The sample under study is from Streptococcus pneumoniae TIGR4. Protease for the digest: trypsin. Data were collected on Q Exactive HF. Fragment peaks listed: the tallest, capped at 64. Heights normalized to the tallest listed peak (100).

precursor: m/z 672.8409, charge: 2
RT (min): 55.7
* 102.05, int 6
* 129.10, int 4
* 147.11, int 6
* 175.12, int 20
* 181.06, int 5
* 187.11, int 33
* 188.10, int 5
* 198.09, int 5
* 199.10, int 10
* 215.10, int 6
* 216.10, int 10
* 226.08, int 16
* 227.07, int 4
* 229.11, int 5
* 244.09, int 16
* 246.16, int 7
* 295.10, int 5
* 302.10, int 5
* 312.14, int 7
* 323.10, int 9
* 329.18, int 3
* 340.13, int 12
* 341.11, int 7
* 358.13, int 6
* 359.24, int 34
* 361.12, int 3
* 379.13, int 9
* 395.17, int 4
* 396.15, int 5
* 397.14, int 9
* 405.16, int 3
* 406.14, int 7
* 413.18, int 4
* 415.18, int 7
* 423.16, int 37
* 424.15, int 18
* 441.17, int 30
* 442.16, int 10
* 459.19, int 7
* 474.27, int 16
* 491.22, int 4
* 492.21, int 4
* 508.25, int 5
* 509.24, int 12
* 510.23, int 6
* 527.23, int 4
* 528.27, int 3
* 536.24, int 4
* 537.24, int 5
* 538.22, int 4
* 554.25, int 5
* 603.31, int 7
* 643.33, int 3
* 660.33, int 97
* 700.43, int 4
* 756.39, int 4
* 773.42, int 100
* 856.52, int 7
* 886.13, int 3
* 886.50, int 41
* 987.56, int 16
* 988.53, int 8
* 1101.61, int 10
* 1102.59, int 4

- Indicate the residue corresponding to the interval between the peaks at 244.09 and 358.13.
  The interval measures 114.04 and matches asparagine (N), residue mass 114.04.

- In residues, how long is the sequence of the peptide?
  Residues: 12.

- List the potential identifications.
  ENNTLLGEDIAR
ID confidence: 0.99

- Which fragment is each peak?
  175.12 (y1) | 246.16 (y2) | 359.24 (y3) | 474.27 (y4) | 603.31 (y5) | 660.33 (y6) | 773.42 (y7) | 886.50 (y8) | 987.56 (y9) | 244.09 (b2) | 358.13 (b3) | 459.19 (b4) | 756.39 (y7-NH3) | 226.08 (b2-H2O) | 227.07 (b2-NH3) | 340.13 (b3-H2O) | 341.11 (b3-NH3) | 441.17 (b4-H2O) | 442.16 (b4-NH3) | 554.25 (b5-H2O) | 102.05 (a1) | 216.10 (a2) | 302.10 (internal GED) | 329.18 (internal NTL) | 415.18 (internal LGED)

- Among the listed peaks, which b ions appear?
  b2, b3 and b4.